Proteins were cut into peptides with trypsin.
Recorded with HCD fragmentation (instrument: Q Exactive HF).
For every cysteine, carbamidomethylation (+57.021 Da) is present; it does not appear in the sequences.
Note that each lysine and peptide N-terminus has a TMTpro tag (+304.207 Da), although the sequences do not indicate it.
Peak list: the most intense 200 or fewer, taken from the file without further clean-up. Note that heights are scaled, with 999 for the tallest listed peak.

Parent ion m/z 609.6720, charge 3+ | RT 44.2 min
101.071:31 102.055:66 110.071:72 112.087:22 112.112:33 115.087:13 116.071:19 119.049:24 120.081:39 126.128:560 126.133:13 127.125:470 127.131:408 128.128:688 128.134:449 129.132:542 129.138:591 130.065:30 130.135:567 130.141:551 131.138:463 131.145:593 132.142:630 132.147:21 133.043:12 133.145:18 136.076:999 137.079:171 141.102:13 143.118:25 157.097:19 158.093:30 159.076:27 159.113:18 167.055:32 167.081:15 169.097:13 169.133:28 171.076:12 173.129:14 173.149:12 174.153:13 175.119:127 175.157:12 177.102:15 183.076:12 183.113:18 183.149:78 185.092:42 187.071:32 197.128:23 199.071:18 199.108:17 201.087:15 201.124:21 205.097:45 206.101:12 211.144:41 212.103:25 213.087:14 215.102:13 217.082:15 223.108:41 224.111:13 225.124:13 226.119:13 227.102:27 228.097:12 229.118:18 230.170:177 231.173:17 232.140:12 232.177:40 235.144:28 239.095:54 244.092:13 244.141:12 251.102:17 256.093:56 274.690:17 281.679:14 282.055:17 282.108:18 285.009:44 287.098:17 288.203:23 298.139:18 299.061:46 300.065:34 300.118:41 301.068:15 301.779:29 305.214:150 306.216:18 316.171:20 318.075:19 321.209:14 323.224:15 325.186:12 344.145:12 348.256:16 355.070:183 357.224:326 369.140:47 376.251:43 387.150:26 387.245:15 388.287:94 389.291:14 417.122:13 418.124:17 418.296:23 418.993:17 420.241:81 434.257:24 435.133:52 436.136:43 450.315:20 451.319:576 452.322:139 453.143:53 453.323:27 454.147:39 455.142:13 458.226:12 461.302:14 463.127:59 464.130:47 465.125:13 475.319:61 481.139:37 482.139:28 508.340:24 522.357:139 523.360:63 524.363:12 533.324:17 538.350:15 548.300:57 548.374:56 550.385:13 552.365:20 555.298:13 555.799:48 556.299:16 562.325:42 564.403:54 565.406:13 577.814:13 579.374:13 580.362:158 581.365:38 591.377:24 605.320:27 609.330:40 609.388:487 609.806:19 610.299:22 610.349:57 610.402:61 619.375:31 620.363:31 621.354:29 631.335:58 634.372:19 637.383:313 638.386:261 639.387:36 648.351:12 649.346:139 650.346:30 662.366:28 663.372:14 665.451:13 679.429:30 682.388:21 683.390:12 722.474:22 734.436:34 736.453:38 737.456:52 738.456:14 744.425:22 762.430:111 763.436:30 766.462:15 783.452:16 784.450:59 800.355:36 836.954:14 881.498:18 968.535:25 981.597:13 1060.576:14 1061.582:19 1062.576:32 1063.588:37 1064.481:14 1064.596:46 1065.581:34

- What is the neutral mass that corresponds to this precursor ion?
  Neutral mass = 3 × (m/z − 1.00728) = 1825.994 Da.

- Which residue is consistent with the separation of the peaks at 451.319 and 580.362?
  With a residue mass of 129.043, glutamate (E) matches the gap of 129.043.

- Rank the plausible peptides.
  1. DQTLPSDSVEK (0.99)

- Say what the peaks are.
  101.071: imm Q; 102.055: imm E; 126.128: reporter ion; 126.133: reporter ion; 127.125: reporter ion; 127.131: reporter ion; 128.128: reporter ion; 128.134: reporter ion; 129.132: reporter ion; 129.138: reporter ion; 130.135: reporter ion; 130.141: reporter ion; 131.138: reporter ion; 131.145: reporter ion; 132.142: reporter ion; 132.147: reporter ion; 133.145: reporter ion; 281.679: y2-H2O++; 282.108: internal-PSD-H2O; 300.118: internal-PSD; 305.214: cleaved tag; 306.216: cleaved tag isotope; 387.150: internal-PSDS; 420.241: b1; 451.319: y1; 452.322: y1 isotope; 453.323: y1 2nd isotope; 548.300: b2; 580.362: y2; 581.365: y2 isotope; 621.354: a3; 631.335: b3-H2O; 649.346: b3; 650.346: b3 isotope; 679.429: y3; 734.436: a4; 744.425: b4-H2O; 762.430: b4; 763.436: b4 isotope; 766.462: y4; 1065.581: y7

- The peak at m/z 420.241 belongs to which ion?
  The peak at m/z 420.241 comes from b1, that is, the first residue (D), charge 1+.

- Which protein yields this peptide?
  (thale cress) hypothetical protein (AT9943_LOCUS170, A0A7G2DS10), residues 842 to 852 (shared; other genes: 3).

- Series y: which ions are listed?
  y1, y2, y3, y4 and y7.

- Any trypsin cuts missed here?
  No site was missed.